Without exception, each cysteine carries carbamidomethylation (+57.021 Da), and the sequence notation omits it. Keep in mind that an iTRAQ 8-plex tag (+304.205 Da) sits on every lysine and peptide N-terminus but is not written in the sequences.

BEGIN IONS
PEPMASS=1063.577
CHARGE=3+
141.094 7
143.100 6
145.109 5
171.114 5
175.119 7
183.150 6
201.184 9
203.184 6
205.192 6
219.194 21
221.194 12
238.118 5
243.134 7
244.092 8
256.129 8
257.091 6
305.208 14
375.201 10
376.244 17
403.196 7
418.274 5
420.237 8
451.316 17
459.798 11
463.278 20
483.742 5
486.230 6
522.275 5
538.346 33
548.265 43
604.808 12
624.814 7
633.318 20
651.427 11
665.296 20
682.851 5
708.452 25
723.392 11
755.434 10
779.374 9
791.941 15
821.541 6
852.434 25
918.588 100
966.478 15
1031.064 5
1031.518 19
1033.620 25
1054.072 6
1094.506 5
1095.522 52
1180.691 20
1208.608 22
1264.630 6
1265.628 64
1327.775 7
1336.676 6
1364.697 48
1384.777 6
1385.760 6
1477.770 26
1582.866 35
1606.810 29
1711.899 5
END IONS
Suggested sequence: ASPYENELGVIEPTGFFDPLGLSK, high
Molecular formula: C133[13C]14H226N32[15N]2O44; Calculated monoisotopic mass: 3187.6903 Da; Intensity explained: 68%; Bonds covered: 21 of 23; Protein: Protein fucoxanthin chlorophyll a/c protein (PTTT1_LOCUS22645, A0A8J9S671); Position in protein: 30-53; Peptide ends: one end was not made by the enzyme; Stretches of unproven order: P3-Y4, P13-T14
Peaks accounted for:
238.118,int(PTG-H2O)
243.134,int(EL)
244.092,int(EN)
256.129,int(PTG)
376.244,b1
403.196,int(PTGF)
451.316,y1
459.798,y6++
463.278,b2
538.346,y2
651.427,y3
708.452,y4
723.392,b4
791.941,y12++
821.541,y5
852.434,b5
918.588,y6
966.478,b6
1033.620,y7
1095.522,b7
1180.691,y8
1208.608,b8
1265.628,b9
1327.775,y9
1364.697,b10
1384.777,y10
1477.770,b11
1582.866,y12
1606.810,b12
1711.899,y13

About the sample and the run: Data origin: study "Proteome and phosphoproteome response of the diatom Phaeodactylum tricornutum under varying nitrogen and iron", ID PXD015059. Sample origin: Phaeodactylum tricornutum. The sample: material: cells. Digestion enzyme: trypsin. Data acquired on LTQ Orbitrap Velos.